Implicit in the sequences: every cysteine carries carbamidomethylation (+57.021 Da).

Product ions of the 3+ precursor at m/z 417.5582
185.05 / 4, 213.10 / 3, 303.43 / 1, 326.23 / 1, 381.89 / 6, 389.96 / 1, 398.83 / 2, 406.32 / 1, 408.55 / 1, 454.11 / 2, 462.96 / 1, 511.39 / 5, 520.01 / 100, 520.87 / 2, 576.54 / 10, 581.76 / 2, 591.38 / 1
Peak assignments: 520.01: y8²⁺, 576.54: y9²⁺, 213.10: b2, 185.05: a2
Hits:
#1 VINQQHVEQR 99%
PTMs: none | Elemental formula: C52H87N19O17 | Monoisotopic mass: 1249.6527 Da | Precursor mass error: +0.0 ppm | Share of listed intensity explained: 81% | Bonds covered: 2 of 9 | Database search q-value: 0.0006 | Measured neutral mass: 1249.653 Da | Residues the ladder does not order: N3-R10

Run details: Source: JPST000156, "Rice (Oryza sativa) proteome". Organism(s): Oryza sativa. Experimental condition: material: undifferentiated cultured cells; extract: tryptic digest. The protein sample was treated with trypsin for digestion. These spectra were measured on LTQ Orbitrap. Fragment masses are of low resolution, good to about 0.5 m/z.